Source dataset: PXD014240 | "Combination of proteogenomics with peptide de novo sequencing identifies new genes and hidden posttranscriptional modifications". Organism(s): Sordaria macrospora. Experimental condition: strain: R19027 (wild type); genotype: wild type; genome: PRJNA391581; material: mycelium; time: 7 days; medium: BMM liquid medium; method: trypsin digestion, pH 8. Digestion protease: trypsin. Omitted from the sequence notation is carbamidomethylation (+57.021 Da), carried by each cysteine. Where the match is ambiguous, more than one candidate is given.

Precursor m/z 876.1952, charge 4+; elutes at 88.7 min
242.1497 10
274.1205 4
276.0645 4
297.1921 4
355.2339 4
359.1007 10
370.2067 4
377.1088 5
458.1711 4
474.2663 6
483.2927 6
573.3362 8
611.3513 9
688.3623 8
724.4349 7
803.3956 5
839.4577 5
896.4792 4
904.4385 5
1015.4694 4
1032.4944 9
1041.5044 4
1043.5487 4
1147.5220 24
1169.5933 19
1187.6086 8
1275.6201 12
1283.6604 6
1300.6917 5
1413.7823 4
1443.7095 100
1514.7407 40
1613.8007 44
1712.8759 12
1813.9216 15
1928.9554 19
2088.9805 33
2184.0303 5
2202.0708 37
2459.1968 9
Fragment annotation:
* 474.2663 = y4
* 573.3362 = y5
* 688.3623 = y6
* 803.3956 = y7
* 904.4385 = y8
* 1032.4944 = y9
* 1147.5220 = y10
* 1275.6201 = y11
* 1443.7095 = y13
* 1514.7407 = y14
* 1613.8007 = y15
* 1712.8759 = y16
* 1813.9216 = y17
* 1928.9554 = y18
* 2088.9805 = y19
* 2202.0708 = y20
* 2459.1968 = y23
* 242.1497 = b2
* 355.2339 = b3
* 483.2927 = b5
* 611.3513 = b6
* 724.4349 = b7
* 839.4577 = b8
* 896.4792 = b9
* 1043.5487 = b10
* 1187.6086 = b12
* 1300.6917 = b13
* 1413.7823 = b14
* 1015.4694 = y9-NH3
* 1169.5933 = b12-H2O
* 1283.6604 = b13-NH3
* 274.1205 = int. IC
* 276.0645 = int. CD
* 297.1921 = int. PAK
* 370.2067 = int. QLGA
Call: IQLGAQIDGFGSIICDTVVAPAKDQTDDVIEGR
Confidence in the match: 99%
Molecular formula: C150H245N41O53S | Precursor error: +1.7 ppm | Share of listed intensity explained: 95% | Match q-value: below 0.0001 | From protein: Curved DNA-binding protein (SMACR_01860, A0A8S8ZYR5) | Protein positions: 112-144 | Observed mass: 3500.752 Da | Order taken from the database: I1-Q2, G4-A5, G11-S12, P21-A22, I30-R33